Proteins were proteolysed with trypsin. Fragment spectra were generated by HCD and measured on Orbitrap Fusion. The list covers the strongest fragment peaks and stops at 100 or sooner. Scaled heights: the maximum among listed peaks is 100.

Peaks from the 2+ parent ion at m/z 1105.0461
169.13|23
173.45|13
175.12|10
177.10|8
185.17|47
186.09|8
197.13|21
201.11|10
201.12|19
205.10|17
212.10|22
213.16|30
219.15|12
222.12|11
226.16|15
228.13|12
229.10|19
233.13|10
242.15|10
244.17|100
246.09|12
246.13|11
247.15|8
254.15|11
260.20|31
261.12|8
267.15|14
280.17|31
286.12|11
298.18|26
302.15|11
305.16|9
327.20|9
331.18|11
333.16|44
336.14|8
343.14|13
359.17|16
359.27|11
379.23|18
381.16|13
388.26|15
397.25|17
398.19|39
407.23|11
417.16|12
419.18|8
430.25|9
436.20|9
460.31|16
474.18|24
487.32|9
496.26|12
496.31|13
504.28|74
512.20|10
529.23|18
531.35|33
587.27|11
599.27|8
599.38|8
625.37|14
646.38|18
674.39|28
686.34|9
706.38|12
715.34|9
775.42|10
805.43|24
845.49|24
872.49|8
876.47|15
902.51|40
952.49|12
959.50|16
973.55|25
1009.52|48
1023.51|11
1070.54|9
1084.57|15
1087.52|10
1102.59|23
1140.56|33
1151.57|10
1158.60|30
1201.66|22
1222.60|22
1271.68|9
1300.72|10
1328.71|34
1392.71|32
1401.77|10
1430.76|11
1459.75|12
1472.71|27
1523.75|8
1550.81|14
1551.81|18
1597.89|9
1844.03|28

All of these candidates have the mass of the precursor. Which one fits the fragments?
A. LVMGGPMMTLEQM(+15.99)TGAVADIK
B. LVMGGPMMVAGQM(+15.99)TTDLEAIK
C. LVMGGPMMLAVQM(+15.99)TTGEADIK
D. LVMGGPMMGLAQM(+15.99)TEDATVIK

D, sequence LVMGGPMMGLAQM(+15.99)TEDATVIK.

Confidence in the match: near certain
Assignments: a2 at 185.17; b2 at 213.16; y2 at 260.20; y3 at 359.27; y4 at 460.31; y5 at 531.35; y6 at 646.38; b7 at 686.34; y7 at 775.42; y8 at 876.47; y9-CH4SO at 959.50; y9 at 1023.51; y10 at 1151.57; y11-CH4SO at 1158.60; y11 at 1222.60; y13-CH4SO at 1328.71; y13 at 1392.71; y14-CH4SO at 1459.75; y14 at 1523.75